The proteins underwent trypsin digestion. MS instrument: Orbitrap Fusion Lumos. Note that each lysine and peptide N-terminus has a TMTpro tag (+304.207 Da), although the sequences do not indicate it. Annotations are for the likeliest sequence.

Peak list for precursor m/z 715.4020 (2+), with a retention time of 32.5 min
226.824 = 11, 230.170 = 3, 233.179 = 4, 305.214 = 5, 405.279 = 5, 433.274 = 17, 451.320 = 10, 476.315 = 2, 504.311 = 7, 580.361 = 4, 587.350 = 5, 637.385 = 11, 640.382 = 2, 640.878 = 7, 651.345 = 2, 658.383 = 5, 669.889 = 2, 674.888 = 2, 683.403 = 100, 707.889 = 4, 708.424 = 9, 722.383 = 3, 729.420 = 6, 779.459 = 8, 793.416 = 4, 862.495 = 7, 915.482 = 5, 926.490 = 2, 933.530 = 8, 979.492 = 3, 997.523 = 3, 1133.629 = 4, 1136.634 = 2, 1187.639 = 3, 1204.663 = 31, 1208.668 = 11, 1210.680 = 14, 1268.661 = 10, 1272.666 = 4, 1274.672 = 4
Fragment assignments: y1 +K 451.320, y2 +E 580.361, y3 +G 637.385, y4 +A 708.424, y5 +A 779.459, y6 +M[+15.9949] 926.490, y7 +A 997.523, b1 +Q 433.274, b2 +A 504.311, b3 +M[+15.9949] 651.345, b4 +A 722.383, b5 +A 793.416, b7 +GE 979.492, y6-CH4SO 862.495, y7-CH4SO 933.530, b3-CH4SO 587.350, b4-CH4SO 658.383, b5-CH4SO 729.420, b7-CH4SO 915.482, a1 405.279, a2 476.315, precursor-CH4SO++ 683.403, tag ion 305.214
Shortlist:
1) QAM[+15.9949]AAGEK	0.98
Modified residues: oxidation on M3; Error: +0.2 ppm; Share of listed intensity explained: 66%; Observed mass: 1428.789 Da; Order taken from the database: none